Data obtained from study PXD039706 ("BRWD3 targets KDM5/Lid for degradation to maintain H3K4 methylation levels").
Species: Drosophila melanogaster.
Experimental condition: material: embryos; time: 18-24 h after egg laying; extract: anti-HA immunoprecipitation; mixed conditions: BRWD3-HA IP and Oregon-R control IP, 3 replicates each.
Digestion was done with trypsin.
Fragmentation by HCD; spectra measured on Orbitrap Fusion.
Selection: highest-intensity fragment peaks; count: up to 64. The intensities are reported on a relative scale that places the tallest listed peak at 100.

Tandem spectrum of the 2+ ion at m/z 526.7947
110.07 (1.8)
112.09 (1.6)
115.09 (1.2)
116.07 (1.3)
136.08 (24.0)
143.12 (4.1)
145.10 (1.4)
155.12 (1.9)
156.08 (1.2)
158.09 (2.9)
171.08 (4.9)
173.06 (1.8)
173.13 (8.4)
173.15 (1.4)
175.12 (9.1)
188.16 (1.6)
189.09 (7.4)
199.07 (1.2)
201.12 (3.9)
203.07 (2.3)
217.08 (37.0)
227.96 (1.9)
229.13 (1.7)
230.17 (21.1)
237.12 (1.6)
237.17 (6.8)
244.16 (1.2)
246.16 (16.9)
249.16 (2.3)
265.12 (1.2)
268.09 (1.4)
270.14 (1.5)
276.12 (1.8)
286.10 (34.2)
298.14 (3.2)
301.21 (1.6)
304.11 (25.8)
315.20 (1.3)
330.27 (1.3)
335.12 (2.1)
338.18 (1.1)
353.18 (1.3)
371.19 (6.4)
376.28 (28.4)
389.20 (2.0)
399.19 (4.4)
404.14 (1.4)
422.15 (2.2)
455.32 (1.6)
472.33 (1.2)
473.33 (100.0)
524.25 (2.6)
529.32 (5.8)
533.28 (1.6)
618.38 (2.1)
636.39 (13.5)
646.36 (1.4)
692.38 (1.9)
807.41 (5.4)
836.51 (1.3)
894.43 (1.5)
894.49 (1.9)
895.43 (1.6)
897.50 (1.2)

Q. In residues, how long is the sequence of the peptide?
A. Number of residues: 7.

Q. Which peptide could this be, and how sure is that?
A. TDSLYPK(tmt) - very likely, 95%

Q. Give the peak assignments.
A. 376.28 = y1 +K(tmt), 473.33 = y2 +P, 636.39 = y3 +Y, 836.51 = y5 +SL, 217.08 = b2 +TD, 304.11 = b3 +S, 455.32 = y2-H2O, 618.38 = y3-H2O, 199.07 = b2-H2O, 286.10 = b3-H2O, 399.19 = b4-H2O, 189.09 = a2, 276.12 = a3, 173.13 = internal-SL-CO, 201.12 = internal-SL, 203.07 = internal-DS, 136.08 = immonium Y, 230.17 = cleaved tag

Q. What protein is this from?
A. Glutathione S-transferase D1 (GstD1, P20432), residues 80 to 86 (not unique: other genes encoding it, 1).

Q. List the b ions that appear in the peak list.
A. b2 and b3.

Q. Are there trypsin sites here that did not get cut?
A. No.